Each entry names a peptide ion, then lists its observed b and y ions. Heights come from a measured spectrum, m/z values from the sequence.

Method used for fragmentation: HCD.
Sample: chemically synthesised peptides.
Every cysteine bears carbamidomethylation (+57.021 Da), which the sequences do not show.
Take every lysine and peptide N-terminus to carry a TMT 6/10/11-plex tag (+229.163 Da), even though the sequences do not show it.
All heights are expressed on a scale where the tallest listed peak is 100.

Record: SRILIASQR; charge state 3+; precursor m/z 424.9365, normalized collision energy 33
> 175.119;61 y_1
> 231.127;2 y_4++
> 237.155;58 b_2++
> 287.669;1 y_5++
> 293.697;6 b_3++
> 303.178;6 y_2
> 317.202;3 b_1
> 350.239;17 b_4++
> 390.210;31 y_3
> 406.781;25 b_5++
> 442.300;45 b_6++
> 461.247;100 y_4
> 473.303;2 b_2
> 478.804;2 y_8++
> 485.816;49 b_7++
> 549.845;35 b_8++
> 574.331;57 y_5
> 687.415;17 y_6
> 800.499;12 y_7
> 883.593;1 b_6
> 970.625;2 b_7

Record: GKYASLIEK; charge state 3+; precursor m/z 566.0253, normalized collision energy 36
> 322.728;12 b_2++
> 376.276;62 y_1
> 404.260;25 b_3++
> 439.779;62 b_4++
> 483.295;100 b_5++
> 505.318;88 y_2
> 539.837;100 b_6++
> 596.379;50 b_7++
> 618.402;62 y_3
> 660.900;50 b_8++
> 731.486;25 y_4
> 818.518;50 y_5
> 889.556;25 y_6
> 965.582;12 b_5
> 1052.619;12 y_7
> 1078.666;12 b_6

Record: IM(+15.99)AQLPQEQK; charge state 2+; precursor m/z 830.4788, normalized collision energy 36
> 343.254;33 b_1
> 376.276;24 y_1
> 490.290;7 b_2
> 504.334;22 y_2
> 561.327;5 b_3
> 633.377;11 y_3
> 689.385;19 b_4
> 761.435;6 y_4
> 802.469;13 b_5
> 858.488;100 y_5
> 971.572;17 y_6
> 1099.631;6 y_7
> 1170.668;10 y_8

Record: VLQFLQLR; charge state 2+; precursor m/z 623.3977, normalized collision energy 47
> 175.119;100 y_1
> 288.203;19 y_2
> 329.239;76 b_1
> 416.262;11 y_3
> 442.323;56 b_2
> 529.346;10 y_4
> 570.381;100 b_3
> 676.414;9 y_5
> 717.450;45 b_4
> 804.473;7 y_6
> 830.534;11 b_5
> 917.557;14 y_7
> 958.592;2 b_6

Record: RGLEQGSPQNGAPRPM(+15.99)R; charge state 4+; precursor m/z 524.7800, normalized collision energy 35
> 175.119;30 y_1
> 343.213;40 b_4++
> 407.243;20 b_5++
> 435.753;30 b_6++
> 479.269;100 b_7++
> 521.764;10 y_9++
> 559.971;10 b_14+++
> 570.291;20 y_10++
> 591.825;60 b_9++
> 592.322;50 b_15+++
> 641.334;10 b_16+++
> 642.317;20 y_12++
> 648.847;10 b_10++
> 677.357;50 b_11++
> 712.876;20 b_12++
> 957.531;10 b_7

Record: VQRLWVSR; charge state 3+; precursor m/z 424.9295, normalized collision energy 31
> 175.119;100 y_1
> 262.151;36 y_2
> 274.153;8 y_4++
> 307.203;68 b_3++
> 329.239;56 b_1
> 361.219;82 y_3
> 363.745;13 b_4++
> 408.746;6 y_6++
> 456.784;51 b_5++
> 457.297;55 b_2
> 472.775;23 y_7++
> 506.319;42 b_6++
> 547.299;100 y_4
> 549.835;61 b_7++
> 660.383;60 y_5
> 912.562;5 b_5

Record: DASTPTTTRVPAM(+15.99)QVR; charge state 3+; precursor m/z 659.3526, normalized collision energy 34
> 175.119;2 y_1
> 580.809;2 b_9++
> 604.314;2 b_4
> 630.343;1 b_10++
> 638.346;100 y_11++
> 717.371;1 y_6
> 816.440;1 y_7

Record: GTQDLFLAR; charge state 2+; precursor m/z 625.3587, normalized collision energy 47
> 175.119;73 y_1
> 246.156;11 y_2
> 287.192;10 b_1
> 359.240;7 y_3
> 388.239;12 b_2
> 506.309;5 y_4
> 516.298;11 b_3
> 619.393;28 y_5
> 631.325;100 b_4
> 734.420;2 y_6
> 744.409;23 b_5
> 862.478;1 y_7
> 891.477;7 b_6

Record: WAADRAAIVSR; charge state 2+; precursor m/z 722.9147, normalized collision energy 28
> 175.119;100 y_1
> 262.151;12 y_2
> 361.219;6 y_3
> 386.743;24 y_7++
> 416.250;29 b_1
> 486.267;12 b_7++
> 487.287;18 b_2
> 542.809;12 b_8++
> 545.341;6 y_5
> 558.324;12 b_3
> 592.343;12 b_9++
> 616.378;41 y_6
> 635.859;12 b_10++
> 673.351;76 b_4
> 772.479;29 y_7

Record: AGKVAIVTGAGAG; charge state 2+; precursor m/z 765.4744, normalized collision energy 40
> 147.076;9 y_2
> 204.098;6 y_3
> 275.135;2 y_4
> 301.207;8 b_1
> 433.204;2 y_6
> 499.842;100 b_6++
> 549.376;42 b_7++
> 599.900;18 b_8++
> 628.411;26 b_9++
> 663.929;8 b_10++
> 692.440;8 b_11++
> 715.487;8 b_3
> 814.555;9 b_4
> 885.592;14 b_5
> 998.676;8 b_6
> 1097.745;3 b_7

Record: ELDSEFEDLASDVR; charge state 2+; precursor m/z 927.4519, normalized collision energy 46
> 175.119;100 y_1
> 274.187;85 y_2
> 359.213;68 b_1
> 389.214;6 y_3
> 472.297;25 b_2
> 476.246;4 y_4
> 587.324;52 b_3
> 660.367;37 y_6
> 674.356;17 b_4
> 775.394;20 y_7
> 803.398;33 b_5
> 904.437;3 y_8
> 950.467;8 b_6
> 1051.505;5 y_9
> 1079.509;2 b_7
> 1194.536;13 b_8
> 1267.580;3 y_11

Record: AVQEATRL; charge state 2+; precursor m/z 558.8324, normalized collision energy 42
> 132.102;10 y_1
> 288.203;7 y_2
> 301.207;60 b_1
> 389.251;8 y_3
> 400.276;54 b_2
> 460.288;37 y_4
> 493.285;37 b_7++
> 528.334;71 b_3
> 589.330;11 y_5
> 657.377;100 b_4
> 717.389;13 y_6
> 728.414;44 b_5
> 816.457;19 y_7
> 829.462;20 b_6

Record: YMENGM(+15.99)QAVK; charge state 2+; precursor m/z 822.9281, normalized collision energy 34
> 376.276;100 y_1
> 393.234;53 b_1
> 475.344;27 y_2
> 524.274;20 b_2
> 546.381;27 y_3
> 653.317;33 b_3
> 674.440;20 y_4
> 767.360;20 b_4
> 824.381;13 b_5
> 1170.512;7 b_8
> 1252.623;7 y_9